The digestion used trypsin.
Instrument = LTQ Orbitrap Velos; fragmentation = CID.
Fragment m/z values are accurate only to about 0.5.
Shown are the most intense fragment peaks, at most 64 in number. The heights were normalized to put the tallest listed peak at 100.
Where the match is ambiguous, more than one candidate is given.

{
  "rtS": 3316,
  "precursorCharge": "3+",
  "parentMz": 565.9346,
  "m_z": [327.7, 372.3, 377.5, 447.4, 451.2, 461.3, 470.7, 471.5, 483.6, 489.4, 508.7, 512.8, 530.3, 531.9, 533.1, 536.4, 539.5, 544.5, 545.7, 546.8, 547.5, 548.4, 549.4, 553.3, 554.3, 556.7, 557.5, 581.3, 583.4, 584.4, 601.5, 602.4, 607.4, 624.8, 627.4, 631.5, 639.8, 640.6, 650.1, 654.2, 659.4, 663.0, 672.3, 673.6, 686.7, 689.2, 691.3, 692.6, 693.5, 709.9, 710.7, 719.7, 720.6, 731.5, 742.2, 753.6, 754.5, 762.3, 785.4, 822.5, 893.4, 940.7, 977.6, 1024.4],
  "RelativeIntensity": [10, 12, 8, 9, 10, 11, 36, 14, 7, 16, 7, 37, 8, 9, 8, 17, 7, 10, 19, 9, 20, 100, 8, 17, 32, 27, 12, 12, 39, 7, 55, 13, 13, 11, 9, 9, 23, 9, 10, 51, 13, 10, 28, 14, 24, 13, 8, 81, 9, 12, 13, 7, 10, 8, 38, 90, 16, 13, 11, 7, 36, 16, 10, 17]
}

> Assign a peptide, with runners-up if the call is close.
* TAEDLYEAMAGTAPGAK, 99%

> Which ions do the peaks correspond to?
{"y_4": 372.3, "y_6": 544.5, "y_7": 601.5, "y_8": 672.3, "y_13^2+": 640.6, "y_15^2+": 762.3, "b_5": 530.3, "b_7": 822.5, "b_8": 893.4, "b_8^2+": 447.4, "b_9": 1024.4, "b_9^2+": 512.8, "b_10^2+": 548.4, "b_12^2+": 627.4, "b_13^2+": 663.0, "b_10-H2O^2+": 539.5, "y_7 isotope": 602.4}

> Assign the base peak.
m/z 548.4 is labelled b_10^2+, which refers to the first 10 residues (TAEDLYEAMA), charge 2+.